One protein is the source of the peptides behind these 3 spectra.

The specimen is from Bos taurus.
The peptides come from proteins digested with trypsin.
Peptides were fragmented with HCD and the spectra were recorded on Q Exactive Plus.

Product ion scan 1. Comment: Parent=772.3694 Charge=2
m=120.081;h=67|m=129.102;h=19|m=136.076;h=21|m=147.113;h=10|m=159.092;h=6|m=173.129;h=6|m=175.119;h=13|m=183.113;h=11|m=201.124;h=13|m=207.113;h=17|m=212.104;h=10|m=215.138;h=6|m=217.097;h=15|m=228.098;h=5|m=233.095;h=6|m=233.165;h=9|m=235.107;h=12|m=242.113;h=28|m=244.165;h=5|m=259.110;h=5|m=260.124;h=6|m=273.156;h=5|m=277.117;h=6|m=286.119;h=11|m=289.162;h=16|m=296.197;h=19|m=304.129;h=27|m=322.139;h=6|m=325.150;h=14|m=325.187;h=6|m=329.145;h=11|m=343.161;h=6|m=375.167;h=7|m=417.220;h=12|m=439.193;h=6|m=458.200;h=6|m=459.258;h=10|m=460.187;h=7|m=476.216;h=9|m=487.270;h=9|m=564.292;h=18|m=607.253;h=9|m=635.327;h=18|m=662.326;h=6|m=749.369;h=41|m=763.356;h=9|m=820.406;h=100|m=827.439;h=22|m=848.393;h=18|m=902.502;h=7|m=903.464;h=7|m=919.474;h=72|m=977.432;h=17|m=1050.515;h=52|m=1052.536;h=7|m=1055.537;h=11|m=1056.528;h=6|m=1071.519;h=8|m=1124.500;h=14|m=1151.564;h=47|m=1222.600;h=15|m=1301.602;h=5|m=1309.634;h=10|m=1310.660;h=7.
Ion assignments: 175.119: y1 +R, 289.162: y3 +GG, 417.220: y4 +Q, 564.292: y5 +F, 635.327: y6 +A, 749.369: y7 +N, 820.406: y8 +A, 919.474: y9 +V, 1050.515: y10 +M, 1151.564: y11 +T, 1222.600: y12 +A, 1309.634: y13 +S, 235.107: b2 +FS, 322.139: b3 +S, 217.097: b2-H2O, 304.129: b3-H2O, 375.167: b4-H2O, 476.216: b5-H2O, 607.253: b6-H2O, 207.113: a2, 233.095: int TM, 242.113: int SAT-H2O, 260.124: int SAT, 120.081: imm(F)
Proposed peptide: FSSATMVANAFQGGR
Match confidence: high, 99%

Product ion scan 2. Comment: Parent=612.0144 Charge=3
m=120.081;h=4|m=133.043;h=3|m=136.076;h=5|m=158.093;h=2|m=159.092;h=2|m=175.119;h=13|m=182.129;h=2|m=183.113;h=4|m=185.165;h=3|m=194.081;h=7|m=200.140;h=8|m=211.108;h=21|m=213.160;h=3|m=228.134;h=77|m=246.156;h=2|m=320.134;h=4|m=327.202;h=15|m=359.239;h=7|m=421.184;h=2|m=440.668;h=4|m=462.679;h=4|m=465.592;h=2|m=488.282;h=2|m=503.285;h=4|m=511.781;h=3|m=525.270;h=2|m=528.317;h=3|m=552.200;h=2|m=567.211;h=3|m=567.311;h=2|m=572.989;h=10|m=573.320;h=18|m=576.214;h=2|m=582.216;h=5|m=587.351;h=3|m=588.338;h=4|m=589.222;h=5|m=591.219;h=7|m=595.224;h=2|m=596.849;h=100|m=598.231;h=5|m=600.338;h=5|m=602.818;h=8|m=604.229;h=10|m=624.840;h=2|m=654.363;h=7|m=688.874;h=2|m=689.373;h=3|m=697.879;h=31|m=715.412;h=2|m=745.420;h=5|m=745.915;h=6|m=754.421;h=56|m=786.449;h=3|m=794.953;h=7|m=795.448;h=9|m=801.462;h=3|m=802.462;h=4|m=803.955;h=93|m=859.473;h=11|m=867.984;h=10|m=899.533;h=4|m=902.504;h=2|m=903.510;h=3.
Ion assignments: 175.119: y1 +R, 246.156: y2 +A, 359.239: y3 +L, 488.282: y4 +E, 587.351: y5 +V, 715.412: y6 +Q, 786.449: y7 +A, 899.533: y8 +L, 528.317: y9++ +R, 596.849: y10++ +H, 654.363: y11++ +D, 697.879: y12++ +S, 754.421: y13++ +L, 503.285: y13+++, 803.955: y14++ +V, 867.984: y15++ +Q, 228.134: b2 +VQ, 327.202: b3 +V, 158.093: y1-NH3, 588.338: y10-NH3++, 688.874: y12-H2O++, 745.420: y13-H2O++, 795.448: y14-NH3++, 859.473: y15-NH3++, 211.108: b2-NH3, 200.140: a2, 185.165: int VL-CO, 213.160: int VL, 745.915: y13-H2O++ M+1
Proposed peptide: VQVLSDHRLAQVELAR
Match confidence: high, 99%

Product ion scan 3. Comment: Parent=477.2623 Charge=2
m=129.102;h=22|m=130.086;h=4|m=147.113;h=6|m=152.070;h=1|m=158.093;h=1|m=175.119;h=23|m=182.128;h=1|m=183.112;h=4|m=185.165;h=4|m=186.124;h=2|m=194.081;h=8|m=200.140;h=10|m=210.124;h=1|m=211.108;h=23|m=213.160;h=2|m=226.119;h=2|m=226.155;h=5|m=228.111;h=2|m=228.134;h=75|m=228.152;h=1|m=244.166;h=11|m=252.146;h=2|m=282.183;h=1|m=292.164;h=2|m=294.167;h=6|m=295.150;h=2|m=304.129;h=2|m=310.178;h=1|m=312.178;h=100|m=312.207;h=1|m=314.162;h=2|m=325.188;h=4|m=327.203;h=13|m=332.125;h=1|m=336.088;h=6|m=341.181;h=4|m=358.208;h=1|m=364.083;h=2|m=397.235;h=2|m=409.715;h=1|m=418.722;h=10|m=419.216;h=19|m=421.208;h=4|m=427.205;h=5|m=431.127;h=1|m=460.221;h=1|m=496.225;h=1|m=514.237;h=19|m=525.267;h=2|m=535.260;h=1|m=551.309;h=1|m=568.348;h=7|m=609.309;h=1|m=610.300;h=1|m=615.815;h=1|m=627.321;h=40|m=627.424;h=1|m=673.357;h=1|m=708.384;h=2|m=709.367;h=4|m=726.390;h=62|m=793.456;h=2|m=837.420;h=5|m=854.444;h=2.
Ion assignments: 175.119: y1 +R, 312.178: y2 +H, 427.205: y3 +D, 514.237: y4 +S, 627.321: y5 +L, 314.162: y5++, 726.390: y6 +V, 854.444: y7 +Q, 228.134: b2 +VQ, 327.203: b3 +V, 158.093: y1-NH3, 294.167: y2-H2O, 295.150: y2-NH3, 496.225: y4-H2O, 609.309: y5-H2O, 610.300: y5-NH3, 708.384: y6-H2O, 709.367: y6-NH3, 837.420: y7-NH3, 418.722: y7-H2O++, 419.216: y7-NH3++, 210.124: b2-H2O, 211.108: b2-NH3, 310.178: b3-NH3, 200.140: a2, 185.165: int VL-CO, 213.160: int VL
Proposed peptide: VQVLSDHR
Match confidence: high, 99%

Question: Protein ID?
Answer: Galectin (GRIFIN, E1BEM8).

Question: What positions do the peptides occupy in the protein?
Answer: FSSATMVANAFQGGR (51-65), VQVLSDHR (119-126), VQVLSDHRLAQVELAR (119-134).

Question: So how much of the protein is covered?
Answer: 22% coverage, from 31 of 144 residues.